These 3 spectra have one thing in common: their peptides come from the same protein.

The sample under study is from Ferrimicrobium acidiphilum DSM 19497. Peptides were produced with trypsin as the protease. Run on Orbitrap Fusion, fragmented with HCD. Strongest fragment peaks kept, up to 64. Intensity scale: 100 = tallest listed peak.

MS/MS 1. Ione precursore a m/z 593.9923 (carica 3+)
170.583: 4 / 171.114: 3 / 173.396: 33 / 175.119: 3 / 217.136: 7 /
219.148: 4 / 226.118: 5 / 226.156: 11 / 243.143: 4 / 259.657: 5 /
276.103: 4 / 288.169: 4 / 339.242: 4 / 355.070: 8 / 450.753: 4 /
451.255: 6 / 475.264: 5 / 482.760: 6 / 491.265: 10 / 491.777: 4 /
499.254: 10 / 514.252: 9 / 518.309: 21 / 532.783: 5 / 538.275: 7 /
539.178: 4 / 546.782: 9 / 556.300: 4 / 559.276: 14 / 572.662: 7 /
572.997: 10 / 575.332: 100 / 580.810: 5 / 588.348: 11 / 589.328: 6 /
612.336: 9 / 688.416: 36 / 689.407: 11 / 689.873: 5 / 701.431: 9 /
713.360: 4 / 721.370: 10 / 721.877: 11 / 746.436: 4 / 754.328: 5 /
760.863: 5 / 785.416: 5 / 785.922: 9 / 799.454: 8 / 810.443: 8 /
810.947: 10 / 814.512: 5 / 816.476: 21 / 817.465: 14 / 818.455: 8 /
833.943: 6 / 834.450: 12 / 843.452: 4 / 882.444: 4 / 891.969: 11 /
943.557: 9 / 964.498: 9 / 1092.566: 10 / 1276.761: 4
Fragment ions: y(1) +R 175.12; y(4) +PVF 518.31; y(4)++ 259.66; y(5) +G 575.33; y(5)++ 288.17; y(6) +L 688.42; y(7) +Q 816.48; y(12)++ 721.37; y(13)++ +K 785.42; y(14)++ +P 833.94; y(14)+++ 556.30; b(3) +LPK 339.24; b(6) +PFY 746.44; b(7) +A 817.47; b(8) +M[+15.9949] 964.50; b(8)++ 482.76; b(9) +Q 1092.57; b(9)++ 546.78; b(7)-H2O 799.45; b(9)-NH3++ 538.28; p-CH4SO+++ 572.66; internal-LG 171.11; internal-PK 226.16; internal-M[+15.9949]Q 276.10; internal-PFYAM[+15.9949]Q 754.33; p-CH4SO+++ 13C 573.00; y(12)++ 13C 721.88; y(14)++ 13C 834.45
Hits:
1. LPKPFYAM[+15.9949]QLGPVFR 99%

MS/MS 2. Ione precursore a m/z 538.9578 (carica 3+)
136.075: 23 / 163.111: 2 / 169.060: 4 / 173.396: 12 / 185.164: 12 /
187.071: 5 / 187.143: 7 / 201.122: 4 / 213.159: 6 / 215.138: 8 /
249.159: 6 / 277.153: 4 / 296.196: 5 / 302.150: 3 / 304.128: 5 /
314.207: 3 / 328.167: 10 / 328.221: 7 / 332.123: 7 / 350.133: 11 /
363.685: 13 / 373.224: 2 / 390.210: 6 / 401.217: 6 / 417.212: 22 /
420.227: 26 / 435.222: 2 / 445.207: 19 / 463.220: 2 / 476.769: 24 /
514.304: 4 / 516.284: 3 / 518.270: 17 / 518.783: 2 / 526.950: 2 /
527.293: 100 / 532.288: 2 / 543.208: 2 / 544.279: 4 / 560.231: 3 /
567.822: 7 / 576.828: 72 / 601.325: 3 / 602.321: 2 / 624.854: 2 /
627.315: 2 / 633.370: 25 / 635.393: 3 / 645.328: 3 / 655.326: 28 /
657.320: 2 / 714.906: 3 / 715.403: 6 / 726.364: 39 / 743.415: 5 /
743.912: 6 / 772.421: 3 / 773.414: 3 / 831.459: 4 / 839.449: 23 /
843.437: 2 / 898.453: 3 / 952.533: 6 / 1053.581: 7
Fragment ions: y(4) 390.21; y(5) +Q 518.27; y(6) +H 655.33; y(6)++ 328.17; y(7) +A 726.36; y(7)++ 363.69; y(8) +L 839.45; y(8)++ 420.23; y(9) +L 952.53; y(9)++ 476.77; y(10) +T 1053.58; y(10)++ 527.29; y(11)++ +V 576.83; y(12)++ +L 633.37; y(13)++ +Y 714.91; y(14)++ +G 743.42; b(2) +EG 187.07; b(3) +Y 350.13; b(4) +L 463.22; y(10)-NH3++ 518.78; y(11)-H2O++ 567.82; y(12)-NH3++ 624.85; b(2)-H2O 169.06; b(3)-H2O 332.12; b(4)-H2O 445.21; b(5)-H2O 544.28; b(6)-H2O 645.33; a(4) 435.22; internal-LV-CO 185.16; internal-TL-CO 187.14; internal-VT 201.12; internal-LV 213.16; internal-TL 215.14; internal-YL-CO 249.16; internal-YL 277.15; internal-LVT-H2O 296.20; internal-LVT 314.21; internal-TLL 328.22; imm. Y 136.08; y(14)++ 13C 743.91
Hits:
1. EGYLVTLLAHQSGAR 99%

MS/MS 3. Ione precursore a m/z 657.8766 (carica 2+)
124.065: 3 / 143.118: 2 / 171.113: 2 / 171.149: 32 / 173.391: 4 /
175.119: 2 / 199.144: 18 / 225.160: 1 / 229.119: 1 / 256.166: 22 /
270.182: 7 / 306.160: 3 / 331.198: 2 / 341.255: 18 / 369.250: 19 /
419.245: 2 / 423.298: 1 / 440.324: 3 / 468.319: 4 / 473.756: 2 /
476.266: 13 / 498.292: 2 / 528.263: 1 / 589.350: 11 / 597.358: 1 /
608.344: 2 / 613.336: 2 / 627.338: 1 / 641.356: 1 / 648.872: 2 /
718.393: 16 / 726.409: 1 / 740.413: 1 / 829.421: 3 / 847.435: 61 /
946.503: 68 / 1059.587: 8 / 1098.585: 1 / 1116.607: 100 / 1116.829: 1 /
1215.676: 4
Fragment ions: y(1) +R 175.12; y(2) +M 306.16; y(3) +L 419.25; y(4) +G 476.27; y(5) +L 589.35; y(6) +E 718.39; y(7) +E 847.44; y(8) +V 946.50; y(8)++ 473.76; y(9) +L 1059.59; y(10) +G 1116.61; y(11) +V 1215.68; y(11)++ 608.34; b(2) +VV 199.14; b(3) +G 256.17; b(4) +L 369.25; b(5) +V 468.32; b(6) +E 597.36; b(7) +E 726.41; y(7)-H2O 829.42; a(2) 171.15; a(4) 341.26; a(5) 440.32; p-H2O++ 648.87; internal-GL-CO 143.12; internal-GL 171.11; internal-VE 229.12; internal-VGL 270.18
Hits:
1. VVGLVEELGLMR 99%

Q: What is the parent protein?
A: Histidine--tRNA ligase (hisS, A0A0D8FTV4).

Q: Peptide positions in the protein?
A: LPKPFYAMQLGPVFR (108-122), VVGLVEELGLMR (331-342), EGYLVTLLAHQSGAR (372-386).

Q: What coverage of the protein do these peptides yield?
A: The covered part amounts to 42 of 424 residues (10%).